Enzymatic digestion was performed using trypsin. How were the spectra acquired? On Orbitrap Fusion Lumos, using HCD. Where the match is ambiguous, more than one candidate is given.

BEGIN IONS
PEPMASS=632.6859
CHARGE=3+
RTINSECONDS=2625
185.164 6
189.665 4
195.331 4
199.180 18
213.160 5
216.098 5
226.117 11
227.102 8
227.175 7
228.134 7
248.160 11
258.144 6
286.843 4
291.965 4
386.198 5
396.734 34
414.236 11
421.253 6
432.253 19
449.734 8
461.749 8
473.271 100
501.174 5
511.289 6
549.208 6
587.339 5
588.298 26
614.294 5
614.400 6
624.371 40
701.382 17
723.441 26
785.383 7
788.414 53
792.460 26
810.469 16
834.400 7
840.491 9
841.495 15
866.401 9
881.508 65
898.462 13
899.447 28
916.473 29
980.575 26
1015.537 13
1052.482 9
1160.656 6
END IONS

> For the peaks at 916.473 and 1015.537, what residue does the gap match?
The spacing comes out at 99.064. That corresponds to valine (V), residue mass 99.068.

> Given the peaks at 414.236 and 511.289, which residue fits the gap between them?
Measured gap 97.053 versus residue mass 97.053: a match to proline (P).

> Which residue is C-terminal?
Lysine (K).

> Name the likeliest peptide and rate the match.
KGDLPIVSAVQSLDPQTK
Confidence: secure, 99%

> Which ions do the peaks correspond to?
m/z 185.164: int. IV-CO
m/z 213.160: int. IV
m/z 216.098: int. QS
m/z 226.117: int. PQ
m/z 228.134: y4-H2O(2+)
m/z 248.160: y2
m/z 258.144: int. VSA
m/z 386.198: y7-NH3(2+)
m/z 396.734: b8-H2O(2+)
m/z 414.236: b4
m/z 432.253: b9-H2O(2+)
m/z 449.734: y8-H2O(2+)
m/z 473.271: y4
m/z 511.289: b5
m/z 588.298: y5
m/z 624.371: b6
m/z 701.382: y6
m/z 723.441: b7
m/z 788.414: y7
m/z 792.460: b8-H2O
m/z 810.469: b8
m/z 881.508: b9
m/z 898.462: y8-H2O
m/z 899.447: y8-NH3
m/z 916.473: y8
m/z 980.575: b10
m/z 1015.537: y9

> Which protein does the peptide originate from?
Uncharacterized protein (CTHT_0029880, G0S8H3, Chaetomium thermophilum), residues 557 to 574.

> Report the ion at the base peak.
m/z 473.271 corresponds to y4, i.e. the last 4 residues (PQTK), charge 1+.